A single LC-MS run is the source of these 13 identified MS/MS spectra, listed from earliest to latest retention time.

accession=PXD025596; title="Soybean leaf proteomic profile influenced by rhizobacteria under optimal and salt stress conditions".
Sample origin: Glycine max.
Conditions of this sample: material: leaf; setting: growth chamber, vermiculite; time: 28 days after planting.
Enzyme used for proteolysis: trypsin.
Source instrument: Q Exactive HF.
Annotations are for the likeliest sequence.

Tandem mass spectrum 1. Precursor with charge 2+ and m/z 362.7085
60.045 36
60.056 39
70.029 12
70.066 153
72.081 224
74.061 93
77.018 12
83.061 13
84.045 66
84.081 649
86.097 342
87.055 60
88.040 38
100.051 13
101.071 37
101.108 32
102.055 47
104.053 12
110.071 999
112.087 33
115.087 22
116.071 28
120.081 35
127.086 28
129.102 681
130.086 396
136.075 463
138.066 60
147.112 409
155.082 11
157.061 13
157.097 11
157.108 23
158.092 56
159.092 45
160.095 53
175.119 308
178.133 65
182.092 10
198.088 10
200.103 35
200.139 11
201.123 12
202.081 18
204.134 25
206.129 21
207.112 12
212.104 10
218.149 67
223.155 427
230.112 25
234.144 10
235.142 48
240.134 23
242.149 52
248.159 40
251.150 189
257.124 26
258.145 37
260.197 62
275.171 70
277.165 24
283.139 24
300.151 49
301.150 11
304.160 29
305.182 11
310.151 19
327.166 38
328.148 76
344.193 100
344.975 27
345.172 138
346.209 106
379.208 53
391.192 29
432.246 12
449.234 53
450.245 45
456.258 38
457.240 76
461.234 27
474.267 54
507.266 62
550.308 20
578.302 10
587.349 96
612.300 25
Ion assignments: 147.112 is y1 +K, 218.149 is y2 +A, 275.171 is y3 +G, 346.209 is y4 +A, 474.267 is y5 +Q, 587.349 is y6 +I, 251.150 is b2 +HI, 379.208 is b3 +Q, 450.245 is b4 +A, 507.266 is b5 +G, 578.302 is b6 +A, 129.102 is y1-H2O, 130.086 is y1-NH3, 200.139 is y2-H2O, 201.123 is y2-NH3, 258.145 is y3-NH3, 457.240 is y5-NH3, 223.155 is a2, 550.308 is a6, 200.103 is internal-QA, 242.149 is internal-IQ, 257.124 is internal-QAG, 84.045 is imm. Q-NH3, 84.081 is imm. K-NH3, 86.097 is imm. L/I, 101.071 is imm. Q, 101.108 is imm. K, 110.071 is imm. H
Leading candidate: HIQAGAK (99%)
Neutral mass: 723.402 Da

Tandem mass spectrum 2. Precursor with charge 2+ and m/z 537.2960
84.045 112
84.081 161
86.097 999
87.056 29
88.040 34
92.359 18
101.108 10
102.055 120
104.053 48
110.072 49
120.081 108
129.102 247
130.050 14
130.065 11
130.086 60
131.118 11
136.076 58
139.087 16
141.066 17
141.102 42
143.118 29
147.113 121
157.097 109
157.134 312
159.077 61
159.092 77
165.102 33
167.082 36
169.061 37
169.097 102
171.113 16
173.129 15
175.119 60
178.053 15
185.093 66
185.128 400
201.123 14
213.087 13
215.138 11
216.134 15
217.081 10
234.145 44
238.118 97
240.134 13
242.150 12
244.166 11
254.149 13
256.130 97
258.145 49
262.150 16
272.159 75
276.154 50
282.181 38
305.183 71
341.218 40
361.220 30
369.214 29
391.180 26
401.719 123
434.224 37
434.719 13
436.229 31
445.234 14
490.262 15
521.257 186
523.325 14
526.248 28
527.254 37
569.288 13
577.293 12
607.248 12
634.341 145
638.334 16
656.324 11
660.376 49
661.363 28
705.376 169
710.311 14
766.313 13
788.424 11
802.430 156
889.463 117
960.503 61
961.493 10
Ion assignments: 147.113 is y1 +K, 234.145 is y2 +S, 305.183 is y3 +A, 434.224 is y4 +E, 521.257 is y5 +S, 634.341 is y6 +I, 705.376 is y7 +A, 802.430 is y8 +P, 401.719 is y8^2, 889.463 is y9 +S, 445.234 is y9^2, 960.503 is y10 +A, 185.128 is b2 +IA, 272.159 is b3 +S, 369.214 is b4 +P, 129.102 is y1-H2O, 130.086 is y1-NH3, 216.134 is y2-H2O, 436.229 is y9-H2O^2, 254.149 is b3-H2O, 157.134 is a2, 244.166 is a3, 341.218 is a4, 141.066 is internal-AS-H2O, 141.102 is internal-PA-CO, 157.097 is internal-SP-CO, 159.077 is internal-AS, 167.082 is internal-SP-H2O, 169.097 is internal-PA, 173.129 is internal-IS-CO, 185.093 is internal-SP, 201.123 is internal-IS, 217.081 is internal-SE, 238.118 is internal-ASP-H2O, 256.130 is internal-ASP, 282.181 is internal-PAI, 84.045 is imm. E-H2O, 84.081 is imm. K-NH3, 86.097 is imm. L/I, 101.108 is imm. K, 102.055 is imm. E
Leading candidate: IASPAISEASK (99%)
Neutral mass: 1072.577 Da

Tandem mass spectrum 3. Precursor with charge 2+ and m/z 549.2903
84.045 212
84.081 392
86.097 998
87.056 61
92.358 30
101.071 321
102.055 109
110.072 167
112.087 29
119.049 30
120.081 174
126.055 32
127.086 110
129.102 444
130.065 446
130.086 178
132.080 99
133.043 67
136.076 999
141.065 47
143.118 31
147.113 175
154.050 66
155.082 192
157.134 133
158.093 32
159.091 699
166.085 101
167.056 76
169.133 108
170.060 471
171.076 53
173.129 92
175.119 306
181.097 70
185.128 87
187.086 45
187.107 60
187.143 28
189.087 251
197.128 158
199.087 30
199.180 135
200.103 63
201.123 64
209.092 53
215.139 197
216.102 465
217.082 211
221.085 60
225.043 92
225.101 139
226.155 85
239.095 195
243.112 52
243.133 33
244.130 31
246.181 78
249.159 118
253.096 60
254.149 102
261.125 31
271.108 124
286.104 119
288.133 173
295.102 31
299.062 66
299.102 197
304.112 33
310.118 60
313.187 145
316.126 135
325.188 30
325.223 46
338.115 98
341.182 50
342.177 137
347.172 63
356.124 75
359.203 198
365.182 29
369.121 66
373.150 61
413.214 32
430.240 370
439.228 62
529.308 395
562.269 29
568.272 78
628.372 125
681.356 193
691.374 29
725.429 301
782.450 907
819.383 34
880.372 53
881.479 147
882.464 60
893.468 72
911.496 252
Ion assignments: 175.119 is y1 +R, 359.203 is y3 +PS, 430.240 is y4 +A, 529.308 is y5 +V, 628.372 is y6 +V, 725.429 is y7 +P, 782.450 is y8 +G, 911.496 is y9 +E, 316.126 is b2 +WE, 373.150 is b3 +G, 158.093 is y1-NH3, 342.177 is y3-NH3, 413.214 is y4-NH3, 288.133 is a2, 254.149 is internal-GPV, 84.045 is imm. E-H2O, 102.055 is imm. E, 112.087 is imm. R-NH3, 159.091 is imm. W
Leading candidate: WEGPVVAPSR (99%)
Neutral mass: 1096.566 Da

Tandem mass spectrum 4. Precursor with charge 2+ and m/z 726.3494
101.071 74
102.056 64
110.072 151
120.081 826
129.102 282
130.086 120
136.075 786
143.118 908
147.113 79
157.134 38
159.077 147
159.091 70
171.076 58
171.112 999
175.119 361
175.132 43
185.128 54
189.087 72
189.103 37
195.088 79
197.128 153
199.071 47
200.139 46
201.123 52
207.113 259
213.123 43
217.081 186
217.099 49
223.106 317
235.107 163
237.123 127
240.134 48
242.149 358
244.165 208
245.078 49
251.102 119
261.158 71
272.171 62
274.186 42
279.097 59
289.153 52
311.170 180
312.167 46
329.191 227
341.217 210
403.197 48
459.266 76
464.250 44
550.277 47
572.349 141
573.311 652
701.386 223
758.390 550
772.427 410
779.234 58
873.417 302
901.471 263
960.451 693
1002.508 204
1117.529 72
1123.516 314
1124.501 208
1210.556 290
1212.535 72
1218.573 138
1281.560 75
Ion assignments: 175.119 is y1 +R, 272.171 is y2 +P, 329.191 is y3 +G, 573.311 is y5 +PF, 758.390 is y7 +GQ, 873.417 is y8 +D, 960.451 is y9 +S, 1210.556 is y11 +SY, 171.112 is b2 +GL, 242.149 is b3 +A, 1123.516 is b11, 312.167 is y3-NH3, 311.170 is b4-H2O, 143.118 is a2, 157.134 is internal-LA-CO, 159.077 is internal-AS, 185.128 is internal-LA, 223.106 is internal-SY-CO, 251.102 is internal-SY, 101.071 is imm. Q, 120.081 is imm. F, 136.075 is imm. Y
Leading candidate: GLASYSDGQPFGPR (99%)
Neutral mass: 1450.684 Da
Probably mixed in: FSTDTEAELNAVR, 2+, precursor 726.85. Ions: 235.107 is b2, 274.186 is y2, 459.266 is y4, 572.349 is y5, 772.427 is y7, 901.471 is y8

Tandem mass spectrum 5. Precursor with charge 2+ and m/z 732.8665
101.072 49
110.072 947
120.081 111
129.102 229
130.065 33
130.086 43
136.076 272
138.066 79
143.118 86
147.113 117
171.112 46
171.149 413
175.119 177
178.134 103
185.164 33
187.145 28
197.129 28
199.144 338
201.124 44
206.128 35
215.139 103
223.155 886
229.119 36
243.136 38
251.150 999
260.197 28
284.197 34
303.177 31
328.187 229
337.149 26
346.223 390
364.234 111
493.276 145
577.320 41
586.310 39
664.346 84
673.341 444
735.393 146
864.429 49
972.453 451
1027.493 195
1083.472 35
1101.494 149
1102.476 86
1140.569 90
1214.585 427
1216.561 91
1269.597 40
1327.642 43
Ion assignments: 175.119 is y1 +R, 303.177 is y3 +AG, 586.310 is y5 +PW, 673.341 is y6 +S, 972.453 is y9 +PSD, 1101.494 is y10 +E, 1214.585 is y11 +L, 251.150 is b2 +HL, 364.234 is b3 +L, 493.276 is b4 +E, 346.223 is b3-H2O, 223.155 is a2, 215.139 is internal-LE-CO, 243.136 is internal-LE, 110.072 is imm. H
Leading candidate: HLLEPSDSPWAGR (99%)
Neutral mass: 1463.718 Da

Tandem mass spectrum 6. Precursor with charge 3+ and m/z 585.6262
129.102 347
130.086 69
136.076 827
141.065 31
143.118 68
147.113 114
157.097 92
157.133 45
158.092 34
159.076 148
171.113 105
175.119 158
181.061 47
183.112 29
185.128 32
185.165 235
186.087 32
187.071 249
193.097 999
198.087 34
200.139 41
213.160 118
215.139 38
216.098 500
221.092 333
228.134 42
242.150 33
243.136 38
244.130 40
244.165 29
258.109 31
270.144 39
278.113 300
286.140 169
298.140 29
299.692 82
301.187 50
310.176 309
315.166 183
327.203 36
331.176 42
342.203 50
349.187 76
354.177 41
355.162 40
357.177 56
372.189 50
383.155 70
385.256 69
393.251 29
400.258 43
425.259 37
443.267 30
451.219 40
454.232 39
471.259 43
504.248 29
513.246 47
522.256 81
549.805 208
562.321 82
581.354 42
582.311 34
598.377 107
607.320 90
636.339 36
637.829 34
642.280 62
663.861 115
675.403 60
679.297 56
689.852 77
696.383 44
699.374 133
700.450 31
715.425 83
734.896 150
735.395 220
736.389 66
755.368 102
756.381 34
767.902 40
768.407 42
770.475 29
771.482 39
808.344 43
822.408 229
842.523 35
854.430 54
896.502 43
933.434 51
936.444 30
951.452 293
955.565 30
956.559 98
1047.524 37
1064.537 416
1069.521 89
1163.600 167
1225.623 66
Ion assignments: 147.113 is y1 +K, 310.176 is y2 +Y, 522.256 is y4 +PD, 822.408 is y7 +SGR, 951.452 is y8 +E, 1064.537 is y9 +L, 1163.600 is y10 +V, 582.311 is y10^2, 689.852 is y12^2 +SQ, 767.902 is y14^2 +GV, 221.092 is b2 +GY, 278.113 is b3 +G, 129.102 is y1-H2O, 130.086 is y1-NH3, 504.248 is y4-H2O, 933.434 is y8-H2O, 193.097 is a2, 157.097 is internal-GV, 198.087 is internal-SQ-H2O, 200.139 is internal-QV-CO, 215.139 is internal-LE-CO, 216.098 is internal-SQ, 228.134 is internal-QV, 243.136 is internal-LE, 244.130 is internal-GVS, 315.166 is internal-VSQ, 342.203 is internal-VLE, 372.189 is internal-GVSQ, 136.076 is imm. Y, 768.407 is y14^2 13C
Leading candidate: GYGVSQVLESGRPDYK (99%)
Neutral mass: 1753.857 Da
Probably mixed in: VINAASVIVGPK, 2+, precursor 584.36. Ions: 213.160 is b2, 244.165 is y2, 301.187 is y3, 327.203 is b3, 400.258 is y4, 770.475 is y8

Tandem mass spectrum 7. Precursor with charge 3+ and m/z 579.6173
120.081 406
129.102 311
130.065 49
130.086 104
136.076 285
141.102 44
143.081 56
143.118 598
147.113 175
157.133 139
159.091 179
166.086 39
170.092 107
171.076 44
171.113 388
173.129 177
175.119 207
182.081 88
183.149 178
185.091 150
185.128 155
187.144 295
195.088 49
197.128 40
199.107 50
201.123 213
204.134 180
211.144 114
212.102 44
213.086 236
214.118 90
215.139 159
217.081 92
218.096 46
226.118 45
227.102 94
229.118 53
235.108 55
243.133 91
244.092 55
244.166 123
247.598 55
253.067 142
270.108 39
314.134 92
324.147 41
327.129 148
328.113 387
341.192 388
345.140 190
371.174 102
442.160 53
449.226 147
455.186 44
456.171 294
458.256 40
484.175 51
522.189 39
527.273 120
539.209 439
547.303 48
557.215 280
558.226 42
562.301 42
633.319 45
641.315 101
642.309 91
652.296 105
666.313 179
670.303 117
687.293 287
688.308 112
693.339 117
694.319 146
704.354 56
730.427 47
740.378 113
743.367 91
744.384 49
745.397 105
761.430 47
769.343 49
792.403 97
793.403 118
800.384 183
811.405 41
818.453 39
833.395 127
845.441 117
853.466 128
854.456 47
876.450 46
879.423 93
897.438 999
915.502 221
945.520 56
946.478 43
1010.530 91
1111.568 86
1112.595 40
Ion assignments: 147.113 is y1 +K, 204.134 is y2 +G, 341.192 is y3 +H, 527.273 is y4 +W, 687.293 is y5 +C(cam), 800.384 is y6 +L, 897.438 is y7 +P, 449.226 is y7^2, 1010.530 is y8 +L, 1111.568 is y9 +T, 171.113 is b2 +VA, 129.102 is y1-H2O, 130.086 is y1-NH3, 143.118 is a2, 327.129 is internal-DQT-H2O, 328.113 is internal-PDD, 345.140 is internal-DQT, 371.174 is internal-PLC(cam), 456.171 is internal-PDDQ, 484.175 is internal-C(cam)WH, 557.215 is internal-PDDQT, 670.303 is internal-PDDQTL, 159.091 is imm. W
Leading candidate: VAPDDQTLPLC(cam)WHGK (99%)
Neutral mass: 1735.830 Da

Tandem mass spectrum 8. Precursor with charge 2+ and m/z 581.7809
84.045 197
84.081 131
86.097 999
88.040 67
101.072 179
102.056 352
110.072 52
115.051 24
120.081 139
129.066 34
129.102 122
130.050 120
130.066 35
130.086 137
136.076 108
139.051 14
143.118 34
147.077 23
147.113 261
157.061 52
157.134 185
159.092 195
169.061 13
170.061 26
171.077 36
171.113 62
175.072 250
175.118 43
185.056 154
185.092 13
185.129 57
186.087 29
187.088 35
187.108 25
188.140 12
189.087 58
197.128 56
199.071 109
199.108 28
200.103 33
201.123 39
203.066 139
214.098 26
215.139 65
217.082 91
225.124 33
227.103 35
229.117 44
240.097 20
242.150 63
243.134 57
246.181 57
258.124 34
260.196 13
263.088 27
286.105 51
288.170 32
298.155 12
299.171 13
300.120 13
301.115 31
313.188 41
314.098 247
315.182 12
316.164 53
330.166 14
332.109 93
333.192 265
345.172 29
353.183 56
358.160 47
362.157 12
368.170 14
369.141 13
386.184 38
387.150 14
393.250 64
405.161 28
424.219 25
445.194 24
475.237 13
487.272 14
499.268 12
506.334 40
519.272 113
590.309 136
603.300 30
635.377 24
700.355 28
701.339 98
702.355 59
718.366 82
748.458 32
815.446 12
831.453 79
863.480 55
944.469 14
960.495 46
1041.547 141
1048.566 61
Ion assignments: 147.113 is y1 +K, 333.192 is y2 +W, 519.272 is y3 +W, 590.309 is y4 +A, 718.366 is y5 +Q, 831.453 is y6 +L, 960.495 is y7 +E, 203.066 is b2 +DS, 332.109 is b3 +E, 445.194 is b4 +L, 129.102 is y1-H2O, 130.086 is y1-NH3, 315.182 is y2-H2O, 316.164 is y2-NH3, 701.339 is y5-NH3, 185.056 is b2-H2O, 314.098 is b3-H2O, 88.040 is a1, 175.072 is a2, 189.087 is internal-SE-CO, 199.071 is internal-SE-H2O, 200.103 is internal-QA, 215.139 is internal-EL-CO, 217.082 is internal-SE, 225.124 is internal-EL-H2O, 242.150 is internal-LQ, 243.134 is internal-EL, 258.124 is internal-AW, 313.188 is internal-LQA, 330.166 is internal-SEL, 386.184 is internal-QAW, 499.268 is internal-LQAW, 84.045 is imm. E-H2O, 84.081 is imm. K-NH3, 86.097 is imm. L/I, 101.072 is imm. Q, 102.056 is imm. E, 159.092 is imm. W
Leading candidate: DSELQAWWK (99%)
Neutral mass: 1161.547 Da

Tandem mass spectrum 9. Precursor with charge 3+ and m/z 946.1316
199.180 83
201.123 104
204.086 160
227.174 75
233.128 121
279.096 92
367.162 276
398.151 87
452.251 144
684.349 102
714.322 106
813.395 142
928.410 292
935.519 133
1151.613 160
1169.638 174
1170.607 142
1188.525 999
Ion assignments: 684.349 is y5, 813.395 is y6 +E, 928.410 is y7 +D, 1188.525 is y9 +PY, 935.519 is b9, 1169.638 is b11 +FS, 1151.613 is b11-H2O, 201.123 is internal-VT, 279.096 is internal-YD, 367.162 is internal-PPDG
Leading candidate: AIVTLTHAQFSPPDGLPYDEFFSQR (90%)
Neutral mass: 2835.373 Da

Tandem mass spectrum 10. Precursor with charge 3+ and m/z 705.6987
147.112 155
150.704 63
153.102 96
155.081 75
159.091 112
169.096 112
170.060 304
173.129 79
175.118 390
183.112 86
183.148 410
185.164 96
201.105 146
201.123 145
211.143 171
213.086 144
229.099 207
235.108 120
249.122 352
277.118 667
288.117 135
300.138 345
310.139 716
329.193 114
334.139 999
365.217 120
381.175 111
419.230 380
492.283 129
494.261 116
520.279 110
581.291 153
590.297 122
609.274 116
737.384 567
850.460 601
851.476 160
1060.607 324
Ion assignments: 147.112 is y1 +K, 365.217 is y3 +AF, 183.112 is y3^2, 494.261 is y4 +E, 581.291 is y5 +S, 737.384 is y7 +GV, 850.460 is y8 +L, 1060.607 is y10 +PI, 277.118 is b2 +FE, 334.139 is b3 +G, 249.122 is a2, 169.096 is internal-AP, 183.148 is internal-IP-CO, 201.105 is internal-PM-CO, 211.143 is internal-IP, 213.086 is internal-PD, 229.099 is internal-PM, 288.117 is internal-SEA, 300.138 is internal-PMA, 310.139 is internal-PPD, 381.175 is internal-APPD, 520.279 is internal-PPDPI
Leading candidate: FEGIPMAPPDPILGVSEAFK (90%)
Neutral mass: 2114.074 Da

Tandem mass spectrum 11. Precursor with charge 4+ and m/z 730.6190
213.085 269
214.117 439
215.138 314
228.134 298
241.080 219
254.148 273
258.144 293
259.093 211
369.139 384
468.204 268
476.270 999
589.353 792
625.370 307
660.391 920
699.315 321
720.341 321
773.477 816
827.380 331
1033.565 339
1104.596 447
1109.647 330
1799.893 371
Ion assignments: 476.270 is y4, 589.353 is y5 +L, 660.391 is y6 +A, 773.477 is y7 +L, 1033.565 is y9 +ME, 1104.596 is y10 +A, 214.117 is b2 +NV, 258.144 is y2-H2O
Leading candidate: NVPSEFEHVEKGDALYAMELALSLEK (90%)
Neutral mass: 2918.447 Da

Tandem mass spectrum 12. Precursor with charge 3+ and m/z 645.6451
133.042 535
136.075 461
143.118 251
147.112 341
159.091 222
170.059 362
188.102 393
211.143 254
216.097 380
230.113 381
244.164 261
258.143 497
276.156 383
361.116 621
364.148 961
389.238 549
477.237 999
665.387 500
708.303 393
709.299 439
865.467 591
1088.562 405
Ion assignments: 147.112 is y1 +K, 276.156 is y2 +E, 389.238 is y3 +I, 665.387 is y5 +YL, 865.467 is y7 +AE, 216.097 is b2 +NT, 258.143 is y2-H2O, 708.303 is b6-H2O, 188.102 is a2, 361.116 is internal-C(cam)AE, 364.148 is internal-FTD, 477.237 is internal-TDFI, 133.042 is imm. C(cam), 136.075 is imm. Y
Leading candidate: NTFTDFIAC(cam)AEYLIEK (90%)
Neutral mass: 1933.913 Da

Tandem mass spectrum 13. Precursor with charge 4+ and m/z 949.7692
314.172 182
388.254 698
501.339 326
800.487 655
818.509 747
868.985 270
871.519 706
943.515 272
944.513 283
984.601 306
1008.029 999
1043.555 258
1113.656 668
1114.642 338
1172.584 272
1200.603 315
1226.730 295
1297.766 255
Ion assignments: 388.254 is y4, 501.339 is y5 +L, 800.487 is y8 +EAV, 871.519 is y9 +A, 984.601 is y10 +I, 1113.656 is y11 +E, 1226.730 is y12 +I, 1297.766 is y13 +A, 818.509 is b7, 943.515 is b18^2, 1008.029 is b19^2 +E, 1043.555 is b20^2 +A, 1200.603 is b23^2 +QEG, 868.985 is b17-H2O^2, 314.172 is internal-AIE
Leading candidate: LILHELVTATPHLGASTMEAQEGVAIEIAEAVLGALK (90%)
Neutral mass: 3795.048 Da